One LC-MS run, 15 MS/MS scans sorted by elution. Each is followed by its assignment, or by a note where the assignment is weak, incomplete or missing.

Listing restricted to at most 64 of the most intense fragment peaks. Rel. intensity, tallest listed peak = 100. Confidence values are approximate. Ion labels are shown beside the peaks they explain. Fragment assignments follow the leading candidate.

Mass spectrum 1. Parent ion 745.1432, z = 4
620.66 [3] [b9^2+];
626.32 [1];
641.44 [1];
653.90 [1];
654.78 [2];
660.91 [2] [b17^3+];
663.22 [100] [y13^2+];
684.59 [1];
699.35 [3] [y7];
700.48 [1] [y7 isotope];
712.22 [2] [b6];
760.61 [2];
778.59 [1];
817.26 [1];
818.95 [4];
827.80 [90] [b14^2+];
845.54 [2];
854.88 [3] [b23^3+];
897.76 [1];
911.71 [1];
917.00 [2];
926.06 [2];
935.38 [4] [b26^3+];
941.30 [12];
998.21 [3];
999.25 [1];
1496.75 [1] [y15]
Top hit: (+229.16)-GPSGLAGP(+15.99)K(+229.16)GANGDP(+15.99)GRP(+15.99)GEP(+15.99)GLP(+15.99)GAR [leaning, 65%]

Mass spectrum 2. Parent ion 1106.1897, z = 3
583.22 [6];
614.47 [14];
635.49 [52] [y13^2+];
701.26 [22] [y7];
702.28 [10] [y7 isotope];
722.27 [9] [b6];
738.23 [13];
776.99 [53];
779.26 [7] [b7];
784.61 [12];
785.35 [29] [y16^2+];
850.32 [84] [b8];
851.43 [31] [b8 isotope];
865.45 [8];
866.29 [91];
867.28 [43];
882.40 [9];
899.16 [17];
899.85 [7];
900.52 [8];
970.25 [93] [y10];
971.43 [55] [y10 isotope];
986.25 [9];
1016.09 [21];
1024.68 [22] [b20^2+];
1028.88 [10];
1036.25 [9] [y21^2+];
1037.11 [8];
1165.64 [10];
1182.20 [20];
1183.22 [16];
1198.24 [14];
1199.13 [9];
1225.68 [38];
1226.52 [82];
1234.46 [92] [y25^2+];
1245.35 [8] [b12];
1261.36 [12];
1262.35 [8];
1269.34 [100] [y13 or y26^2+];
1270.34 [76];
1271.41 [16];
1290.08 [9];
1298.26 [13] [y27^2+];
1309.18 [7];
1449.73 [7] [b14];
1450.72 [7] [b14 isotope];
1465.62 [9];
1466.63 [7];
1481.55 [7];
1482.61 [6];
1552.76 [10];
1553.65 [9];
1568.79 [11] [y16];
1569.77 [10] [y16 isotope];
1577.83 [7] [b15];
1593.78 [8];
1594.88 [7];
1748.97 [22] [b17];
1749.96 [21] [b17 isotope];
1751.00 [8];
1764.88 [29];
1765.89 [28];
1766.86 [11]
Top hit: (+229.16)-GPP(+15.99)GPAGAP(+15.99)GPQGFQGNP(+15.99)GEP(+15.99)GEP(+15.99)GVSGPMGPR [doubtful, 15%] or (+229.16)-GP(+15.99)P(+15.99)GPAGAP(+15.99)GPQGFQGNPGEP(+15.99)GEP(+15.99)GVSGPMGPR [doubtful, 10%] or (+229.16)-GPP(+15.99)GP(+15.99)AGAP(+15.99)GPQGFQGNPGEP(+15.99)GEP(+15.99)GVSGPMGPR [doubtful, 10%] or (+229.16)-GPP(+15.99)GPAGAP(+15.99)GP(+15.99)QGFQGNPGEP(+15.99)GEP(+15.99)GVSGPMGPR [doubtful, 5%]
Localization is not certain.

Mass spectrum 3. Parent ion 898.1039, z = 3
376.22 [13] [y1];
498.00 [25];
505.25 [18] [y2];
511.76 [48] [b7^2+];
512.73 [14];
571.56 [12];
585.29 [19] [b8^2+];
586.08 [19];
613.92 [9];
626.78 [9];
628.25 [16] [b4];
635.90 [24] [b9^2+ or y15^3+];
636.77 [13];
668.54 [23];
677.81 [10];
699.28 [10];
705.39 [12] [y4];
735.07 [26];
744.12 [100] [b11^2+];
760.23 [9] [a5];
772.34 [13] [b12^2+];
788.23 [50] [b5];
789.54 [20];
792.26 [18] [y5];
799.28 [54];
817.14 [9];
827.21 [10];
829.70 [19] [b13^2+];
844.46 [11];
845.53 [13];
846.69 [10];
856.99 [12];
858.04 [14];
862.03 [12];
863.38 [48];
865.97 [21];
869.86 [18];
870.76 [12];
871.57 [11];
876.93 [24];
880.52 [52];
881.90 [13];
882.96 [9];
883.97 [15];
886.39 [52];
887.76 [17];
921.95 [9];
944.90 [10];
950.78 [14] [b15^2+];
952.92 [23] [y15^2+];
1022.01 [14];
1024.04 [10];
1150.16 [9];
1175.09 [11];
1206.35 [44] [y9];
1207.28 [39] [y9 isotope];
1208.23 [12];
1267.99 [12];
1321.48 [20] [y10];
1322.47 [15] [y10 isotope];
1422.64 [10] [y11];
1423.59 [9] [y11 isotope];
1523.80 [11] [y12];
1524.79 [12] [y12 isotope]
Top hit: (+229.16)-DSPVC(+57.02)PHFTTN(+0.98)GNENSSIEK(+229.16) [fairly confident, 90%]
Molecular formula: C108[13C]8H180N28[15N]2O41S
Calculated mass: 2691.2852 Da
Protein match: Lipopolysaccharide-responsive and beige-like anchor protein (LRBA, P50851)

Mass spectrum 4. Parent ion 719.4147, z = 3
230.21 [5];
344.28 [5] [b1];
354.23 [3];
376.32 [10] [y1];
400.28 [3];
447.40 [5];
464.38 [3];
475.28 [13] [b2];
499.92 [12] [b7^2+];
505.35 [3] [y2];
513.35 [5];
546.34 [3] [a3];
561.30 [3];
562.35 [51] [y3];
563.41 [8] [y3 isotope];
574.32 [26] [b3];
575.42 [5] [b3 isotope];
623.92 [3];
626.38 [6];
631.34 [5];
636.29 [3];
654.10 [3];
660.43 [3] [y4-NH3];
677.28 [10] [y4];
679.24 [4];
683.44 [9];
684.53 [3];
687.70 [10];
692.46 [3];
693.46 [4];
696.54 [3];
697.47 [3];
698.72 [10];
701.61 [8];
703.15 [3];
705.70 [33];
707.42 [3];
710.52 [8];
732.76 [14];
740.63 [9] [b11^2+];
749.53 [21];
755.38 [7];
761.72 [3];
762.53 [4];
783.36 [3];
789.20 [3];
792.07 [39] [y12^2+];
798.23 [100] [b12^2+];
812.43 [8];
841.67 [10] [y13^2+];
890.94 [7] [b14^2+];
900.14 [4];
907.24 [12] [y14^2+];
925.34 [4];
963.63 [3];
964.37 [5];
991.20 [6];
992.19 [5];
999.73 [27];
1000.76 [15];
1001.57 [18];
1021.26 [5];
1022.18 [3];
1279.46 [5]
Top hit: (+229.16)-NMVPQQALVIRN(+0.98)GEK(+229.16) [confident, 98%]
Molecular formula: C88[13C]8H164N24[15N]2O27S
Calculated mass: 2155.2189 Da
Protein match: Sodium/potassium-transporting ATPase subunit alpha-1 (ATP1A1, P05023)

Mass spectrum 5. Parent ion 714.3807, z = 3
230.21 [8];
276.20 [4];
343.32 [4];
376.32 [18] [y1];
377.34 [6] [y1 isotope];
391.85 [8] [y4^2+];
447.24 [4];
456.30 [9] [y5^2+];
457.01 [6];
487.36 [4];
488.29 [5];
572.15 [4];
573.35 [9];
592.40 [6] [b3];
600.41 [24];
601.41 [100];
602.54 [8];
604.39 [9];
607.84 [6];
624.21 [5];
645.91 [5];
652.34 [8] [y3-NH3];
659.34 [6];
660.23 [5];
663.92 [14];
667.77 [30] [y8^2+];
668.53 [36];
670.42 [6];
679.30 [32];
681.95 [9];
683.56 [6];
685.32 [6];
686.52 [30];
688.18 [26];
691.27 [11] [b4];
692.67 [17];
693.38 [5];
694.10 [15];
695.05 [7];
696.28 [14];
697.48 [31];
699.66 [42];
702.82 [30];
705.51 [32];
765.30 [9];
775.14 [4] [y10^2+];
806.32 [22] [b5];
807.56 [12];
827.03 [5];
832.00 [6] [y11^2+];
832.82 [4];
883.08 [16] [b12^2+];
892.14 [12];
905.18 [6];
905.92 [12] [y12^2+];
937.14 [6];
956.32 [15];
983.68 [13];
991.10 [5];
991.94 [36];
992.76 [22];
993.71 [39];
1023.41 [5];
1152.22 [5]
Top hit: (+229.16)-TFNVDMYEEIHRK(+229.16) with an M+1 precursor [fairly confident, 90%]
Molecular formula: C90[13C]8H152N22[15N]2O27S
Calculated mass: 2139.1189 Da
Protein match: COP9 signalosome complex subunit 1 (GPS1, Q13098)

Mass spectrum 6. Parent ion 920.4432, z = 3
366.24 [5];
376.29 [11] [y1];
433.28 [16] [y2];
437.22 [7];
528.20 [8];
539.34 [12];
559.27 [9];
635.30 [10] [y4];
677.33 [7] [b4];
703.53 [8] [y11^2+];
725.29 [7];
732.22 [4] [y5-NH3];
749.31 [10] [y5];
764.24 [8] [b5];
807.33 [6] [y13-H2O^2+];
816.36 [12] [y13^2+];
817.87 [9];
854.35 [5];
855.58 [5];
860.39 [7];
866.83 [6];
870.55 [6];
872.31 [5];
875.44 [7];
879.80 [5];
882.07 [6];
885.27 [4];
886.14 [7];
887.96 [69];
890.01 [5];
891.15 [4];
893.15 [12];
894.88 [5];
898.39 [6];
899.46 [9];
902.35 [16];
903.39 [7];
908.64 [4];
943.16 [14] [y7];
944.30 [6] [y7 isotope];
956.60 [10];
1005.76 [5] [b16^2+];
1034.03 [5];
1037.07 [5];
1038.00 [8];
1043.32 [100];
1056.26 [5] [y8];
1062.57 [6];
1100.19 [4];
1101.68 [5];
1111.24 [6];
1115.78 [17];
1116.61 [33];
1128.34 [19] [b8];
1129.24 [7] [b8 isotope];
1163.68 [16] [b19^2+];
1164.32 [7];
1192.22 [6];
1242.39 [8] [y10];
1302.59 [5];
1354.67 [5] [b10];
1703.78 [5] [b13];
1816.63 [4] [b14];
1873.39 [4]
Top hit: (+229.16)-GNLYSFGC(+57.02)PEYGQ(+0.98)LGHNSDGK(+229.16) [fairly confident, 95%]
Molecular formula: C115[13C]8H181N29[15N]2O39S
Calculated mass: 2758.3063 Da
Protein match: Protein RCC2 (RCC2, Q9P258)

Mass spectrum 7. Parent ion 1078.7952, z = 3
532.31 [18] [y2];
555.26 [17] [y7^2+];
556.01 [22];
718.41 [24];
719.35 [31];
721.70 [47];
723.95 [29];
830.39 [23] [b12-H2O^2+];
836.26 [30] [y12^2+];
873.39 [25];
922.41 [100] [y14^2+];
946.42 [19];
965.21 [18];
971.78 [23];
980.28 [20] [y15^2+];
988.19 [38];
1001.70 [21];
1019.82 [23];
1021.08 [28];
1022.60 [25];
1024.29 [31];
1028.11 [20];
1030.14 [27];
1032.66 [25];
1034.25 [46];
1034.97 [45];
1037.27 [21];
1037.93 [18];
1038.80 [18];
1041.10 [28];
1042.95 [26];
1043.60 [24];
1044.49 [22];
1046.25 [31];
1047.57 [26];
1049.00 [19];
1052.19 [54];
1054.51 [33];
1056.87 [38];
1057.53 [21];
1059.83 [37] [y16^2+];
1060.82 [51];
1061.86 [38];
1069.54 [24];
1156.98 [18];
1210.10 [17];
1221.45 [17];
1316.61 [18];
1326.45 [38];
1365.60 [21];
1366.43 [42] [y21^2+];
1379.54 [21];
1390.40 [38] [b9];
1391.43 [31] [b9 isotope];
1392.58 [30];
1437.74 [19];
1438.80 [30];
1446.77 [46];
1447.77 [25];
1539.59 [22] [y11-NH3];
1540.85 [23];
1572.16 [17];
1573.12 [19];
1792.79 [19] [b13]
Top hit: (+229.16)-C(+57.02)IPSEWIC(+57.02)DGDN(+0.98)DC(+57.02)GDMSDEDK(+229.16)R with an M+1 precursor [tentative, 40%]

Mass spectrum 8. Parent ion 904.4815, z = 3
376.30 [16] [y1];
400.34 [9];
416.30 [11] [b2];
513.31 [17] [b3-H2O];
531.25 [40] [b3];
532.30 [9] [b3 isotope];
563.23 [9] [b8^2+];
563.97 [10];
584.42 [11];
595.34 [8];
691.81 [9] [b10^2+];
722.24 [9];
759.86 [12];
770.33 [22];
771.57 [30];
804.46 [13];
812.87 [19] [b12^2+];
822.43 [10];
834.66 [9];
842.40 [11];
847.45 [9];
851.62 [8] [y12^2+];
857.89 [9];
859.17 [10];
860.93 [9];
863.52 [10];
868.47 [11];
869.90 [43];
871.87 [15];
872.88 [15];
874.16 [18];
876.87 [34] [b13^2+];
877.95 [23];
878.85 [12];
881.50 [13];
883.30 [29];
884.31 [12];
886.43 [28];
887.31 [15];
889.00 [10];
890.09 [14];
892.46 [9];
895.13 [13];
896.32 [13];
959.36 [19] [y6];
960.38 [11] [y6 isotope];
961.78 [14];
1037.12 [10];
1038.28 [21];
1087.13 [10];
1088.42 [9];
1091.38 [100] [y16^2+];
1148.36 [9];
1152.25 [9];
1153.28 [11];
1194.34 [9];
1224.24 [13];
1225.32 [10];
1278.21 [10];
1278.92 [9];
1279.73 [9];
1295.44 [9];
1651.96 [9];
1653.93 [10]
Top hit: (+229.16)-ADDPLRLDQELQ(+0.98)QPQTQEK(+229.16) [doubtful, 15%] or (+229.16)-ADDPLRLDQELQQPQTQ(+0.98)EK(+229.16) [doubtful, 15%] or (+229.16)-ADDPLRLDQELQQPQ(+0.98)TQEK(+229.16) [doubtful, 10%] or (+229.16)-ADDPLRLDQELQQ(+0.98)PQTQEK(+229.16) [doubtful, 10%]
Localization is not certain.

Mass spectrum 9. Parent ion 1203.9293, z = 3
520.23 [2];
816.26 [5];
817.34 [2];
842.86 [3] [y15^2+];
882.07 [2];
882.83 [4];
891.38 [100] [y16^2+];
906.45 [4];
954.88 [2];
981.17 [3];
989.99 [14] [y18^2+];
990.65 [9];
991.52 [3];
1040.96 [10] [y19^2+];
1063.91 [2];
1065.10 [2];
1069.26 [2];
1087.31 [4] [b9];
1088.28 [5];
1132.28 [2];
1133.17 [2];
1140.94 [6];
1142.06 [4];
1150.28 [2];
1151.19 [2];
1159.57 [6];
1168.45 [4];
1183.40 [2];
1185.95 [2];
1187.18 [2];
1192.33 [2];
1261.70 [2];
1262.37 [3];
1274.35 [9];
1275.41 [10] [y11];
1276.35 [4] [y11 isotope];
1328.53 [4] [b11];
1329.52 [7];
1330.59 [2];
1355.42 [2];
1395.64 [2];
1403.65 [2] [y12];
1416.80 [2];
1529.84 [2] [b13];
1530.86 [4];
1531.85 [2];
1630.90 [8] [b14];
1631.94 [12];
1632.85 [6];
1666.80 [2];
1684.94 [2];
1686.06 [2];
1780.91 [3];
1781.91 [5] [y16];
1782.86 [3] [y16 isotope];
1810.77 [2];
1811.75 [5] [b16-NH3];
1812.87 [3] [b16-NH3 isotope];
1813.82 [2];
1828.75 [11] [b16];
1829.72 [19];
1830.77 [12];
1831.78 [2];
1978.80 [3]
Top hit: (+229.16)-APVSSTESVIQSNTPTPPPSQPLN(+0.98)ETAEEESR [leaning, 65%] or (+229.16)-APVSSTESVIQSNTPTPPPSQ(+0.98)PLNETAEEESR [doubtful, 15%]
Localization is not certain.

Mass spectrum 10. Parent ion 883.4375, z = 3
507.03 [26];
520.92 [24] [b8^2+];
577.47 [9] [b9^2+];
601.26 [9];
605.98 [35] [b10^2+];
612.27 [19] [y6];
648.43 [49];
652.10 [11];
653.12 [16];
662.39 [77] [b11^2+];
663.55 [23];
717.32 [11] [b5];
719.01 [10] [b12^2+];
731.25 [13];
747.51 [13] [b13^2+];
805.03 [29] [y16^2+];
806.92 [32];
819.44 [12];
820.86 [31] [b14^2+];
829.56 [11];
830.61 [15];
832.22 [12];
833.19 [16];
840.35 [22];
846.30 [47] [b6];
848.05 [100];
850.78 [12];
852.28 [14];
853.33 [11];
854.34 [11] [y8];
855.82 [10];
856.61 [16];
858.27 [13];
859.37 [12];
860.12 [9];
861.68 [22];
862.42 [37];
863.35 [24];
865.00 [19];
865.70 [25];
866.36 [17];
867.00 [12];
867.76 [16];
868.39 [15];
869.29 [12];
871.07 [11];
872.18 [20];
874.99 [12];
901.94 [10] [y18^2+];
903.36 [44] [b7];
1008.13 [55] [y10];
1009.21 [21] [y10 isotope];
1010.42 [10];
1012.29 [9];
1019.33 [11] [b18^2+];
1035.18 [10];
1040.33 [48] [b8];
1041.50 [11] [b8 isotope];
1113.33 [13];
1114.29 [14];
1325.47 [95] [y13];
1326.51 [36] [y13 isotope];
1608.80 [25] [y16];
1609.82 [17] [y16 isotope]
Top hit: (+229.16)-GFP(+15.99)GLEGHP(+15.99)GLP(+15.99)GFPGP(+15.99)EGPP(+15.99)GP(+15.99)R [doubtful, 20%] or (+229.16)-GFP(+15.99)GLEGHP(+15.99)GLP(+15.99)GFPGP(+15.99)EGP(+15.99)P(+15.99)GPR [doubtful, 20%] or (+229.16)-GFP(+15.99)GLEGHP(+15.99)GLP(+15.99)GFP(+15.99)GPEGP(+15.99)P(+15.99)GPR [doubtful, 15%] or (+229.16)-GFP(+15.99)GLEGHP(+15.99)GLP(+15.99)GFP(+15.99)GPEGPP(+15.99)GP(+15.99)R [doubtful, 15%]
Localization is not certain.

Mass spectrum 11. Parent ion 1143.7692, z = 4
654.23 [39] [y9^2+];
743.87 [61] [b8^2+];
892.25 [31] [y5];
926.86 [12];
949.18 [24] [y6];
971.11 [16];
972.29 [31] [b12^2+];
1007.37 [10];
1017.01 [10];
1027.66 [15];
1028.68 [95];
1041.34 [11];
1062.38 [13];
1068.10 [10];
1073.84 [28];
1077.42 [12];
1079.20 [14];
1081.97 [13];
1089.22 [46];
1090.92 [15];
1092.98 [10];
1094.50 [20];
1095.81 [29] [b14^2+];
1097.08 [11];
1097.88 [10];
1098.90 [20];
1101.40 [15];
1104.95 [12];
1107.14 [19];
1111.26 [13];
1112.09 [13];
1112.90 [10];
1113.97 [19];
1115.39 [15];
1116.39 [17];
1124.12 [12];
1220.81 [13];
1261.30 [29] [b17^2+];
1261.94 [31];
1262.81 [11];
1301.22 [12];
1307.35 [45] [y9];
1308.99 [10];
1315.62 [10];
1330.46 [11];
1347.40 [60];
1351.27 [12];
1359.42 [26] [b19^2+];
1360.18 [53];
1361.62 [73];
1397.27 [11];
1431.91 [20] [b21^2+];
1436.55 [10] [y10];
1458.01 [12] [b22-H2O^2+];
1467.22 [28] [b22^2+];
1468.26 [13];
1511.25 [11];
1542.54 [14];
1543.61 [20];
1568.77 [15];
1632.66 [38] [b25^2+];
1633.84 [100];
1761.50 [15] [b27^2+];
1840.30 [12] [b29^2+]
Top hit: (+229.16)-C(+57.02)QLGYK(+229.16)DYPTC(+57.02)VSC(+57.02)GC(+57.02)NPVGSASDEPC(+57.02)TGPC(+57.02)VC(+57.02)K(+229.16) with an M+1 precursor [fairly confident, 85%]
Molecular formula: C180[13C]12H303N48[15N]3O63S7
Calculated mass: 4570.0432 Da
Protein match: Laminin subunit alpha-1 (LAMA1, P25391)

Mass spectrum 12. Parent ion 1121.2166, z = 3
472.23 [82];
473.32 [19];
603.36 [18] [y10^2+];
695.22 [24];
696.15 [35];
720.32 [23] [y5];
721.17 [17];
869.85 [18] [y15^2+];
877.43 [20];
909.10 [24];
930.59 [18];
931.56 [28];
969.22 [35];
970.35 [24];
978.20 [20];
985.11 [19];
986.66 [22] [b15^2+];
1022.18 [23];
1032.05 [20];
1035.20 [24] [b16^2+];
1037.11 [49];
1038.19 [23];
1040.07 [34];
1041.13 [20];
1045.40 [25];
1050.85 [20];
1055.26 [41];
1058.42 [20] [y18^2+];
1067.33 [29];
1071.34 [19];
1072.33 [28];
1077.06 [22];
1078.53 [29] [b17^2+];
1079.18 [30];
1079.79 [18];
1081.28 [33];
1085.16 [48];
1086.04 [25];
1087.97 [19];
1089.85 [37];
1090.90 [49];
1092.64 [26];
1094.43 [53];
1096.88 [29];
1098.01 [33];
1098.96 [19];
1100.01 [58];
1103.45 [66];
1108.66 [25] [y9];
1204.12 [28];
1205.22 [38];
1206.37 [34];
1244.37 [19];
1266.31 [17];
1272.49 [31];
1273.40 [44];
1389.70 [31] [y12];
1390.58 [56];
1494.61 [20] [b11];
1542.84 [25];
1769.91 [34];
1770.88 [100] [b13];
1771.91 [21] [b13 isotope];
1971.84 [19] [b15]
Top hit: (+229.16)-LWTSASDQQM(+15.99)TEFSNPSPSTSISAEGK(+229.16) with an M+1 precursor [tentative, 60%]

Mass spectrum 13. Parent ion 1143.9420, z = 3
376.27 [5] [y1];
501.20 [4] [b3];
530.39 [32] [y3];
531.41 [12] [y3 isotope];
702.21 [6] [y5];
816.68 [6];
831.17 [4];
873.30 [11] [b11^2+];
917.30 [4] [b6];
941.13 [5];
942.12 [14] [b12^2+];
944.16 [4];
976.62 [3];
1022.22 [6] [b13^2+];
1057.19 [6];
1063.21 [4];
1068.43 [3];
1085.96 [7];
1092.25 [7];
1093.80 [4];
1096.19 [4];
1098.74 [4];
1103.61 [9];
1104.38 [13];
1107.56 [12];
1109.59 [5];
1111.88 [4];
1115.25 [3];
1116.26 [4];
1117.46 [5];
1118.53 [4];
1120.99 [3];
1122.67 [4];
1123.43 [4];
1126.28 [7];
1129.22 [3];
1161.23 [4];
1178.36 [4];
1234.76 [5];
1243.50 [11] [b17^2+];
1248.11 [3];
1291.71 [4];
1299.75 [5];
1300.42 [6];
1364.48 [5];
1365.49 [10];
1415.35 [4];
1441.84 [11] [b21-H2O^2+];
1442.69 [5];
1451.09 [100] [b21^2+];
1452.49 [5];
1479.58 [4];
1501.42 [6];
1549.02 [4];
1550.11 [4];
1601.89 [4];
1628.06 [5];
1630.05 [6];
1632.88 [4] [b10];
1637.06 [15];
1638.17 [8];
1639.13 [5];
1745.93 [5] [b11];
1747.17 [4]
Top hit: (+229.16)-SLATWEN(+0.98)ENK(+229.16)IHC(+57.02)TQTLLEGDGPK(+229.16) [tentative, 60%] or (+229.16)-SLATWENEN(+0.98)K(+229.16)IHC(+57.02)TQTLLEGDGPK(+229.16) [doubtful, 35%]
Localization is not certain.
Protein match: Cellular retinoic acid-binding protein 1 (CRABP1, P29762)

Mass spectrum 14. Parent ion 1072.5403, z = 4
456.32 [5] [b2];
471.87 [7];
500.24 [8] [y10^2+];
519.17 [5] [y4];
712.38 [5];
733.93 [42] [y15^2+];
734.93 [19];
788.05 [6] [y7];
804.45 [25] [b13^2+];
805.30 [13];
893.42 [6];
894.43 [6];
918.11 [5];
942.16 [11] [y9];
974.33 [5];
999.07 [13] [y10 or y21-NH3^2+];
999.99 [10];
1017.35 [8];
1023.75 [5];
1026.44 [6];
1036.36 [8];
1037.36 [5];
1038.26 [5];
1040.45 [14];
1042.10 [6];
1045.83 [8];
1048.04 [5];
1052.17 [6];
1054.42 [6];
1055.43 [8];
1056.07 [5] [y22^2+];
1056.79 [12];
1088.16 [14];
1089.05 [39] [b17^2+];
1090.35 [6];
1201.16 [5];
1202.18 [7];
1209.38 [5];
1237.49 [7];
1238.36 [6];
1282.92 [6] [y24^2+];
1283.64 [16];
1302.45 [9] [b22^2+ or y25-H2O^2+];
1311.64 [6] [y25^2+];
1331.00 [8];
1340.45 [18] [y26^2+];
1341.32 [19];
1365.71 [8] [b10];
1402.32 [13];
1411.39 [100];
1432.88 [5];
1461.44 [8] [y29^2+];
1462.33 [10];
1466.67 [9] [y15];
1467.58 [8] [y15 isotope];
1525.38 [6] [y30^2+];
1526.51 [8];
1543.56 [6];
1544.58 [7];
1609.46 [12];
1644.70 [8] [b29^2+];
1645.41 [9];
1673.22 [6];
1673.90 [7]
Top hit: (+229.16)-ILPQQLDSIQGNAGGPK(+229.16)PGSGEGC(+57.02)PPAMAGPGPGDQESR with an M+1 precursor [leaning, 70%] or (+229.16)-ILPQQLDSIQGN(+0.98)AGGPK(+229.16)PGSGEGC(+57.02)PPAMAGPGPGDQESR [doubtful, 10%]

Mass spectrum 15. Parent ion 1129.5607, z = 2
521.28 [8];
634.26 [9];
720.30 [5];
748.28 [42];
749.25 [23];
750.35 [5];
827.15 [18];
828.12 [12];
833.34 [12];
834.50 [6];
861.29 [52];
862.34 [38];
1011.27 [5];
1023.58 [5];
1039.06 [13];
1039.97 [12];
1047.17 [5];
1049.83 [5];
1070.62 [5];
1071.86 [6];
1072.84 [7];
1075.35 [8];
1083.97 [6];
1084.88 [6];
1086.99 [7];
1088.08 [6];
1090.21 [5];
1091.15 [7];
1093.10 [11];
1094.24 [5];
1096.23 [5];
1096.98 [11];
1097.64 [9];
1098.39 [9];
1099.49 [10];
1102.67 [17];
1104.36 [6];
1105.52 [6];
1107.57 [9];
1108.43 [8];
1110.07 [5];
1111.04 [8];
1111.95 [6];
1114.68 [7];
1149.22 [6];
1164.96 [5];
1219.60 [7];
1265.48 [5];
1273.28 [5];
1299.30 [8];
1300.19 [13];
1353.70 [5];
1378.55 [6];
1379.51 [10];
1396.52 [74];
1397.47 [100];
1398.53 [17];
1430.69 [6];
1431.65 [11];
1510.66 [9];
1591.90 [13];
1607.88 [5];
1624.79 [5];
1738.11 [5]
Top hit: no confident match

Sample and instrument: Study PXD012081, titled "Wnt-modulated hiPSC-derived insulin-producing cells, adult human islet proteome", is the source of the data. This sample is of Homo sapiens origin. Digested with trypsin. Acquired on Orbitrap Fusion with CID. Low-resolution MS/MS; allow 0.5 m/z on fragment masses.